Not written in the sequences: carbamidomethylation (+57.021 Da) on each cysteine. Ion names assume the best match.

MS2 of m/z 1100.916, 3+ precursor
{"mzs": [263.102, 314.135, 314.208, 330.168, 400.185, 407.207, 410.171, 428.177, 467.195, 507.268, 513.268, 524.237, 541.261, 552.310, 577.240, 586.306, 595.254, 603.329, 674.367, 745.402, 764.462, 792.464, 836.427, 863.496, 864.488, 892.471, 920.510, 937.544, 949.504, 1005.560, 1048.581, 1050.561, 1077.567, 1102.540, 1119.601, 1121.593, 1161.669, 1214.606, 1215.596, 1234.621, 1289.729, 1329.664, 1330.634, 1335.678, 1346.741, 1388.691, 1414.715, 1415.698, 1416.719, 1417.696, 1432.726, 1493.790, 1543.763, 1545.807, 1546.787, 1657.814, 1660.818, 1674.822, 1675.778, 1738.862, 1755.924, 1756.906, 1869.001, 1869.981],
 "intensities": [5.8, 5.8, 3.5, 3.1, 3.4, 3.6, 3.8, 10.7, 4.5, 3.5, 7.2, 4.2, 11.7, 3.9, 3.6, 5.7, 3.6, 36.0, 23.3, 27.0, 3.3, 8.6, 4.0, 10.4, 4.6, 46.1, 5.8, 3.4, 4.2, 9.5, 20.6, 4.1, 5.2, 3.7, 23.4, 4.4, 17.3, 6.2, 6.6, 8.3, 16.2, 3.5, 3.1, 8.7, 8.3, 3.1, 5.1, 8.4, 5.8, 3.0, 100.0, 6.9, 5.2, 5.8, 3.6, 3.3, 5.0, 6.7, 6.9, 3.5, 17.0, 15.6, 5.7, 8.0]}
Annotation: 263.102 int FD, 314.135 int PTD, 314.208 b3, 330.168 int TLD, 407.207 y3, 410.171 int FFD, 428.177 int PTDN, 467.195 int GFFD, 541.261 int PTDNL, 586.306 y5-NH3, 603.329 y5, 674.367 y6, 745.402 y7, 764.462 a7, 792.464 b7, 863.496 b8, 892.471 y8, 920.510 b9, 1005.560 y9, 1048.581 b10, 1119.601 y10, 1161.669 b11, 1234.621 y11, 1289.729 b12, 1335.678 y12, 1346.741 b13, 1414.715 y13-H2O, 1415.698 y13-NH3, 1432.726 y13, 1545.807 y14, 1660.818 y15, 1738.862 b16-NH3, 1755.924 b16, 1869.001 b17
Proposed peptide: VLTLDLHAGQIQGFFDIPTDNLFAAPVMTR
P(correct): 90%
Elemental formula: C151H234N38O43S
Theoretical neutral mass: 3299.7013 Da
Bonds covered: 20 of 29
Order not shown by the fragments: V1-T3, L4-H7, P26-V27, M28-R30

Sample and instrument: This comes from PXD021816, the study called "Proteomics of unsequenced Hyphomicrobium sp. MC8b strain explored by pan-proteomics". The specimen is from Hyphomicrobium sp. MC8b. The protease here was trypsin. Data were collected on Q Exactive HF.